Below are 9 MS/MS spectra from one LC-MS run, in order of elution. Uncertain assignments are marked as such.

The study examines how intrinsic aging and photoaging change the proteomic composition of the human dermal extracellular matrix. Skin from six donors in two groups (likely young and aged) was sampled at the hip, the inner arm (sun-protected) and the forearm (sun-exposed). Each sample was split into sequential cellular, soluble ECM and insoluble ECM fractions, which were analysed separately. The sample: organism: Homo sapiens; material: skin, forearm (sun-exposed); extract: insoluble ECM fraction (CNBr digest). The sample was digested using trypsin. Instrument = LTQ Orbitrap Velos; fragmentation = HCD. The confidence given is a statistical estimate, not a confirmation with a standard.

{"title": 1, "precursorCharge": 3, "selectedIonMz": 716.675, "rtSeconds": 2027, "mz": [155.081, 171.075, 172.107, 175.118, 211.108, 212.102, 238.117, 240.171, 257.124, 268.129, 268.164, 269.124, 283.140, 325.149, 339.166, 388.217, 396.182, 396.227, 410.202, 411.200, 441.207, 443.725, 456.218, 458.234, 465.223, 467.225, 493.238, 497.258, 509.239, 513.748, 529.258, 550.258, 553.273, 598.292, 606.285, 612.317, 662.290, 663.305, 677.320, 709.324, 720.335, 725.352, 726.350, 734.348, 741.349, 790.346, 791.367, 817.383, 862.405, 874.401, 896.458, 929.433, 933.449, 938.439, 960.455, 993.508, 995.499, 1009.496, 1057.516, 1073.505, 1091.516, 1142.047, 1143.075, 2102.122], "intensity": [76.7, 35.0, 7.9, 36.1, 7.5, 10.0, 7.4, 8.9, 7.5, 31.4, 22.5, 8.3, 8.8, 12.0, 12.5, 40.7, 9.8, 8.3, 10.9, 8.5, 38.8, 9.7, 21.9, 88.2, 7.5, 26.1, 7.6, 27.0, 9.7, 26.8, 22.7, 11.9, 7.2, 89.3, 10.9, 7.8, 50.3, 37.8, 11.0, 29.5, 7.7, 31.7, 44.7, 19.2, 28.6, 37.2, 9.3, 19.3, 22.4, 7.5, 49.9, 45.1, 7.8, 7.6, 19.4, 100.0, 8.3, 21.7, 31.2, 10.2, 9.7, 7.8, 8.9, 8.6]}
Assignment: GAAGPP[+15.9949]GPP[+15.9949]GAAGTPGLQGM[+15.9949]PGER
Probability correct: 45%
Alternative assignments: GAAGPPGP[+15.9949]P[+15.9949]GAAGTPGLQGM[+15.9949]PGER [10%]; GAAGP[+15.9949]P[+15.9949]GPPGAAGTPGLQGM[+15.9949]PGER [10%]
The fragments leave the site open.
Peak identities under the best match:
y1 175.118
y4 458.234
y6 662.290
y7 790.346
y9 960.455
y10 1057.516
y10^2 529.258
b4 257.124
b6 467.225
b9 734.348
b10 791.367
b11 862.405
b12 933.449
b14 1091.516
y4-17 441.207
y6-64 598.292
y7-64 726.350
y9-64 896.458
y10-64 993.508
y10-64^2 497.258
b14-18 1073.505
a3 172.107
GPP[+15.9949] internal 268.129
PGL internal 268.164
GPP[+15.9949]G internal 325.149
AGPP[+15.9949] internal 339.166
PGLQ internal 396.227
PP[+15.9949]GAA internal 410.202

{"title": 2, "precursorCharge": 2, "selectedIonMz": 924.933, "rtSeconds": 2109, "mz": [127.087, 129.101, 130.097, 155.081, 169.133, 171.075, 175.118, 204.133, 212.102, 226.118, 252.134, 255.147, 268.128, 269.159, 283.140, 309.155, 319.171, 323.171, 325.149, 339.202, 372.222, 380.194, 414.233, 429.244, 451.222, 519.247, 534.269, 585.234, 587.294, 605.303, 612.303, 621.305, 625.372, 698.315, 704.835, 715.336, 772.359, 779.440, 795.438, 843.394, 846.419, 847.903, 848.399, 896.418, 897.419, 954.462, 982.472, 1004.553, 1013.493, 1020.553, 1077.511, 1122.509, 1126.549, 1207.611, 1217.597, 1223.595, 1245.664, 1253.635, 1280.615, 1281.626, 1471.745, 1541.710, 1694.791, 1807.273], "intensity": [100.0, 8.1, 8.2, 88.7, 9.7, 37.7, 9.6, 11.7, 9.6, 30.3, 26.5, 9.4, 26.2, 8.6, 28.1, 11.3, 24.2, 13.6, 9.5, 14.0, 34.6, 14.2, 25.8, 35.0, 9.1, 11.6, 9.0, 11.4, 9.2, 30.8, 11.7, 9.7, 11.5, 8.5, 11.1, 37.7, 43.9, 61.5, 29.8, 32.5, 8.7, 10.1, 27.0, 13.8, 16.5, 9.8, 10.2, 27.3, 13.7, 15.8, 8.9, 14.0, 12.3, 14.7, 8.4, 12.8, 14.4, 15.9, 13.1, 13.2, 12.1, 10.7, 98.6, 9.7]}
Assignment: GPP[+15.9949]GPM[+15.9949]GPP[+15.9949]GLAGPP[+15.9949]GESGR
Probability correct: 50%
Alternative assignments: GPP[+15.9949]GP[+15.9949]MGPP[+15.9949]GLAGPP[+15.9949]GESGR [15%]; GPPGP[+15.9949]M[+15.9949]GPP[+15.9949]GLAGPP[+15.9949]GESGR [5%]
The fragments leave the site open.
Peak identities under the best match:
y1 175.118
y3 319.171
y7 715.336
y8 772.359
y9 843.394
y11 1013.493
y12 1126.549
y13 1223.595
y13^2 612.303
y14 1280.615
y18 1694.791
y18^2 847.903
y19^2 896.418
b2 155.081
b3 268.128
b4 325.149
b12 1077.511
y7-17 698.315
a2 127.087
P[+15.9949]G internal 171.075
AGP internal 226.118
LAGP internal 339.202
y14 13C 1281.626

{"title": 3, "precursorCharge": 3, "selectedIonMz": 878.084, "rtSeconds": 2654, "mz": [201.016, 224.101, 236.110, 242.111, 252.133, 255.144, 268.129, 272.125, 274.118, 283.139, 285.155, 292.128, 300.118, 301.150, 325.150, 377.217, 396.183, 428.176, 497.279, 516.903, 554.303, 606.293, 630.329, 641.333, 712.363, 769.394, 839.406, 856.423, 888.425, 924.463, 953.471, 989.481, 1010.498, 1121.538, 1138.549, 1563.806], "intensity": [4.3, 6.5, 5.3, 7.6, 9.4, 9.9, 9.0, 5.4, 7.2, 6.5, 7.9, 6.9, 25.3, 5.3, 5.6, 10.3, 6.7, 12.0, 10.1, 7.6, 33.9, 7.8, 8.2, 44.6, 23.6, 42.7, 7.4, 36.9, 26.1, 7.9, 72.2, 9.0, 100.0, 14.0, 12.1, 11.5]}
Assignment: GFSGIQ[+0.9840]GPPGAPGSPGEQGPSGASGPAGPR
Probability correct: 85%
PTMs: deamidation on Q6; Theoretical neutral mass: 2631.2314 Da; Bonds covered: 10 of 29
Peak identities:
y5 497.279
y6 554.303
y7 641.333
y8 712.363
y9 769.394
y10 856.423
y11 953.471
y12 1010.498
y13 1138.549
b3 292.128
y2-17 255.144
y10-17 839.406
y13-17 1121.538
b3-18 274.118
PGS-18 internal 224.101
PGS internal 242.111
GPP internal 252.133
QGP internal 283.139
PGSPG internal 396.183

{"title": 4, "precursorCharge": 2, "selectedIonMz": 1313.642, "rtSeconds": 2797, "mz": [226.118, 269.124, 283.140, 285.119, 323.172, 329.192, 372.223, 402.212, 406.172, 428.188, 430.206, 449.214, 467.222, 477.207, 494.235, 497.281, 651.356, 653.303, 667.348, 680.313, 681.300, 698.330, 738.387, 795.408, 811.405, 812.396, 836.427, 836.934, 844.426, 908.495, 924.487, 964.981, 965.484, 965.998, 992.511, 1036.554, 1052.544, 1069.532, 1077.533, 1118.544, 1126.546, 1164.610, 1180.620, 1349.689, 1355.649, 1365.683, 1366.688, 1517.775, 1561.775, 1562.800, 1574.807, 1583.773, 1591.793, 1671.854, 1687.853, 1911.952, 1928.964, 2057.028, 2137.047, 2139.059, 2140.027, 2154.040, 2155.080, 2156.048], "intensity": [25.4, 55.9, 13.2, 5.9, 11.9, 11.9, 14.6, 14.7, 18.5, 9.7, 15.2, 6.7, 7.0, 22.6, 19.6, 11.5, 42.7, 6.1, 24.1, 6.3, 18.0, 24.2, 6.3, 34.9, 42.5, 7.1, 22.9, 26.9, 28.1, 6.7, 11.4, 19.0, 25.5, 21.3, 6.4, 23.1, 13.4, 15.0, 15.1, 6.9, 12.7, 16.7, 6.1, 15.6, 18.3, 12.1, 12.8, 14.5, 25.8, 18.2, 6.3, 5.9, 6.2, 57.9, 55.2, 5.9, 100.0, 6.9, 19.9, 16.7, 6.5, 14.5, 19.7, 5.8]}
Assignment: GFPGNPGAP[+15.9949]GSPGPAGQQGAIGSPGPAGPR
Probability correct: 40%
Alternative assignments: GFPGNPGAPGSP[+15.9949]GPAGQQGAIGSPGPAGPR [35%]
The fragments leave the site open.
Peak identities under the best match:
y3 329.192
y5 497.281
y7 651.356
y8 738.387
y9 795.408
y10 908.495
y12 1036.554
y13 1164.610
y15 1349.689
y17 1517.775
y18 1574.807
y19 1671.854
y19^2 836.427
y22 1928.964
y22^2 964.981
y24 2057.028
y25 2154.040
y25^2 1077.533
b8 698.330
y22-17 1911.952
y25-17 2137.047
b8-18 680.313
b8-17 681.300
PGA internal 226.118
PGN internal 269.124
GPAG internal 283.140
PGPA internal 323.172
PGNPGA internal 494.235
y19^2 13C 836.934
y22^2 13C 965.484

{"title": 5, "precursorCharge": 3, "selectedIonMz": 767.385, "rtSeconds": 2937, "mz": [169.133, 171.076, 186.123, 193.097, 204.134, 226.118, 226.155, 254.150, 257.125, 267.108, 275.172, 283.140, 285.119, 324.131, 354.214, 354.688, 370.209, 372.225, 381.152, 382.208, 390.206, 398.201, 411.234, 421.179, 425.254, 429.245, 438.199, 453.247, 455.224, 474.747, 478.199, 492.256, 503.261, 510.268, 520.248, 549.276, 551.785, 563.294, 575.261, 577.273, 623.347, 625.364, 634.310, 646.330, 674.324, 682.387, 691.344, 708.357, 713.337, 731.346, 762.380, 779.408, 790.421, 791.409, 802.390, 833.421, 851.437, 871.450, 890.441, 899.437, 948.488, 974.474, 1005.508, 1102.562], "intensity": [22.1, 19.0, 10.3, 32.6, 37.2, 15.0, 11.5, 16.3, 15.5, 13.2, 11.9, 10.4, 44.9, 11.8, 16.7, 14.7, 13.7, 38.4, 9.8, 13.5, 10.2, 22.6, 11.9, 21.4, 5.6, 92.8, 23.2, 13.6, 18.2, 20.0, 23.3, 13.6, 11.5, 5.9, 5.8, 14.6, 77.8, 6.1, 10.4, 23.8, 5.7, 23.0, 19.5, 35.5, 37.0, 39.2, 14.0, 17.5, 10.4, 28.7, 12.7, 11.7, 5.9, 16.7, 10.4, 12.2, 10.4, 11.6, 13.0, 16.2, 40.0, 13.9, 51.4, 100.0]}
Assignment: unidentified

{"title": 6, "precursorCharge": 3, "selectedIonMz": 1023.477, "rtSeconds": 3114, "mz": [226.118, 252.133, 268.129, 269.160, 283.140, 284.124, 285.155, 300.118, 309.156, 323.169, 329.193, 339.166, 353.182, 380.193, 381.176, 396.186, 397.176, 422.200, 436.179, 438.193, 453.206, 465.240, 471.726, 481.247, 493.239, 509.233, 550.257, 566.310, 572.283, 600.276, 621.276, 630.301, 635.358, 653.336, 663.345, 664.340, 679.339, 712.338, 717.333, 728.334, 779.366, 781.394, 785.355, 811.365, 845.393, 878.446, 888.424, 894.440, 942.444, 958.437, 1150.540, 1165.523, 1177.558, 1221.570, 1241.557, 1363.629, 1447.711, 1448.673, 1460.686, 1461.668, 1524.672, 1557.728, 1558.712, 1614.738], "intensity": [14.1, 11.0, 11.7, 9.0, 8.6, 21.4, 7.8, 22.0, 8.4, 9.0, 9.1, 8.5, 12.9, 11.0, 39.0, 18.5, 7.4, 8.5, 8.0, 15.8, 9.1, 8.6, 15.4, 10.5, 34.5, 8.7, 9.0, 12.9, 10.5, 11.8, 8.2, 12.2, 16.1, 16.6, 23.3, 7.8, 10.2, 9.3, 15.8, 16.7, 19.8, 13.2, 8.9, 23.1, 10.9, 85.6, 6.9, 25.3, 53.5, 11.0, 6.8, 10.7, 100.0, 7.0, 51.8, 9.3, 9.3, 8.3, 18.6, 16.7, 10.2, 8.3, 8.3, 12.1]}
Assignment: GLP[+15.9949]GPPGAP[+15.9949]GPQGFQGPPGEP[+15.9949]GEPGASGPM[+15.9949]GPR
Probability correct: 15%
Alternative assignments: GLP[+15.9949]GPP[+15.9949]GAPGPQGFQGPPGEP[+15.9949]GEPGASGPM[+15.9949]GPR [5%]; GLP[+15.9949]GPPGAP[+15.9949]GPQGFQGPPGEP[+15.9949]GEPGASGP[+15.9949]MGPR [5%]
The fragments leave the site open.
Peak identities under the best match:
y3 329.193
y6 630.301
y7 717.333
y9 845.393
y10 942.444
y10^2 471.726
y13 1241.557
y13^2 621.276
y16 1524.672
y17^2 811.365
b8 663.345
y7-64 653.336
y9-64 781.394
y10-64 878.446
y13-64 1177.558
y15-64 1363.629
y17-64 1557.728
y17-64^2 779.366
y18-64 1614.738
b4-18 323.169
PGA internal 226.118
GPP internal 252.133
P[+15.9949]GP internal 268.129
GPQ internal 283.140
PGE internal 284.124
GEP[+15.9949] internal 300.118
GPPG internal 309.156
PGAP[+15.9949] internal 339.166
QGPP internal 380.193
PPGE internal 381.176
P[+15.9949]GPQ internal 396.186
P[+15.9949]GPPG internal 422.200
P[+15.9949]GPQG internal 453.206
P[+15.9949]GPPGA internal 493.239
P[+15.9949]GPQGF internal 600.276

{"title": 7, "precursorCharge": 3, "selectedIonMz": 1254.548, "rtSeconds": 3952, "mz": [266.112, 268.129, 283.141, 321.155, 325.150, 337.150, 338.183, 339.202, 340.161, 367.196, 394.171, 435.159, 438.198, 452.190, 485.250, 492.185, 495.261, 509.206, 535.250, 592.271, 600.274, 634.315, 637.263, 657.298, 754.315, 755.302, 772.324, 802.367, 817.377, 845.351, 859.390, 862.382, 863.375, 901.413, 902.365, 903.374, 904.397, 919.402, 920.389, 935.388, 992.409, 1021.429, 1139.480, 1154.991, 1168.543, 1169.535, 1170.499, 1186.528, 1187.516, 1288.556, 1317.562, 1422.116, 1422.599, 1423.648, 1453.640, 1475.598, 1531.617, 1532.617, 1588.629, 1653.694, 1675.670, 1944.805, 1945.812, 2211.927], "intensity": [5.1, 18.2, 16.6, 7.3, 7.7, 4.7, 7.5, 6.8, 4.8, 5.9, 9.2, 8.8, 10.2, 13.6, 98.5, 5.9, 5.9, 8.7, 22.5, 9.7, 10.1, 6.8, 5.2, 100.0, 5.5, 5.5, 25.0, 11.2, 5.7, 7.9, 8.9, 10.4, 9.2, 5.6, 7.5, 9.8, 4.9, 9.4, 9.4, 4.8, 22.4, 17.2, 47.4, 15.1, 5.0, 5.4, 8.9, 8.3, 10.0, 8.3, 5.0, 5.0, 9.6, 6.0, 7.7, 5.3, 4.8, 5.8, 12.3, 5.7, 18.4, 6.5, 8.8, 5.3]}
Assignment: no confident match

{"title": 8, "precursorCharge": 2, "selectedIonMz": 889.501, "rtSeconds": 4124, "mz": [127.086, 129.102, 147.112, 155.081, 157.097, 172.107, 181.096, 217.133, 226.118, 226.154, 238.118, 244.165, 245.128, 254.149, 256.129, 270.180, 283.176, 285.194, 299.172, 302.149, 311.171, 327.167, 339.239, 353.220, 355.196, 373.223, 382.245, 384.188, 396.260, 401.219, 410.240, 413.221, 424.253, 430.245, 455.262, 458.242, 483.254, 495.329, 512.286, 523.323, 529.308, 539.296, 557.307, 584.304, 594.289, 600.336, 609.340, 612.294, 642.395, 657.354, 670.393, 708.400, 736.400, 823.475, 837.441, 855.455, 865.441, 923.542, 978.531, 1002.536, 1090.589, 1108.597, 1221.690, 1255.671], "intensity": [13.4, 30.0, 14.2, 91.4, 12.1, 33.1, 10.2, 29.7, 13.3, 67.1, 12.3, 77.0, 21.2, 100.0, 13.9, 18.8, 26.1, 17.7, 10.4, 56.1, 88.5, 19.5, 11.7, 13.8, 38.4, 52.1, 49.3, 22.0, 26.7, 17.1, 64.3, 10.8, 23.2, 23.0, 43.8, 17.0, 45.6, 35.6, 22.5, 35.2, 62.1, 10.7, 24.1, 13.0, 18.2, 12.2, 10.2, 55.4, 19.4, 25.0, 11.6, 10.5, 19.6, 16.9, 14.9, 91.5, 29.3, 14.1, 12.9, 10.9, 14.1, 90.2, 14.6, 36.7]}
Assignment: VPGVGLPGVYPGGVLP[+15.9949]GAR
Probability correct: 35%
Peak identities:
y5 529.308
y10 1002.536
y13 1255.671
b3 254.149
b4 353.220
b5 410.240
b6 523.323
y5-17 512.286
a3 226.154
a5 382.245
a6 495.329
VGL internal 270.180
PGVG internal 311.171
LP[+15.9949]GA internal 355.196
PGVGL internal 424.253

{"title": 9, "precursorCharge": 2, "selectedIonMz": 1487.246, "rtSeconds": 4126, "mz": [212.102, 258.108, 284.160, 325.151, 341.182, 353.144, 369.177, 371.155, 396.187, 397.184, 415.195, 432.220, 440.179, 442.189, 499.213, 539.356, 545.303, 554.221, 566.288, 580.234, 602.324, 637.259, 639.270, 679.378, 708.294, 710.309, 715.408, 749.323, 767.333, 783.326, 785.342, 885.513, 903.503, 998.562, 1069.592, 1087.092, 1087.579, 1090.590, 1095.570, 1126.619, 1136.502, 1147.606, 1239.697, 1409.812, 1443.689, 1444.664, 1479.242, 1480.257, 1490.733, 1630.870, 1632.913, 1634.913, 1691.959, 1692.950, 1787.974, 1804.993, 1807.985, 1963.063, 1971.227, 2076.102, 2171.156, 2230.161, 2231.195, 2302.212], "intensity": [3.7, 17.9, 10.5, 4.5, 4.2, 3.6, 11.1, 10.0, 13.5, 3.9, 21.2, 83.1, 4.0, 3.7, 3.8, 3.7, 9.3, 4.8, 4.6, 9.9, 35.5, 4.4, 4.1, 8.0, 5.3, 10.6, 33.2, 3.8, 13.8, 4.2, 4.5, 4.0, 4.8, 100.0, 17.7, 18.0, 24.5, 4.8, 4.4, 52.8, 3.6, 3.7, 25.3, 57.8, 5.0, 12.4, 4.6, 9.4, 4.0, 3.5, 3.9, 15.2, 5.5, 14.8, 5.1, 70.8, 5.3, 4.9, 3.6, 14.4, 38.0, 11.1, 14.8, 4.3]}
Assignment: GPSGEAGTAGP[+15.9949]P[+15.9949]GTP[+15.9949]GPQGLLGAP[+15.9949]GILGLP[+15.9949]GSR
Probability correct: 70%
Peak identities:
y4 432.220
y5 545.303
y6 602.324
y7 715.408
y9 885.513
y10 998.562
y11 1069.592
y12 1126.619
y13 1239.697
y15 1409.812
y17 1634.913
y19 1804.993
y21 1963.063
y22 2076.102
b6 499.213
b10 785.342
y4-17 415.195
y19-17 1787.974
y23-18 2171.156
b8-18 639.270
b9-18 710.309
b10-18 767.333
GEA internal 258.108
P[+15.9949]GI internal 284.160
GLP[+15.9949]G internal 341.182
TP[+15.9949]GP internal 369.177
PSGE internal 371.155
P[+15.9949]GPQ internal 396.187
PSGEA internal 442.189
P[+15.9949]GPQGL internal 566.288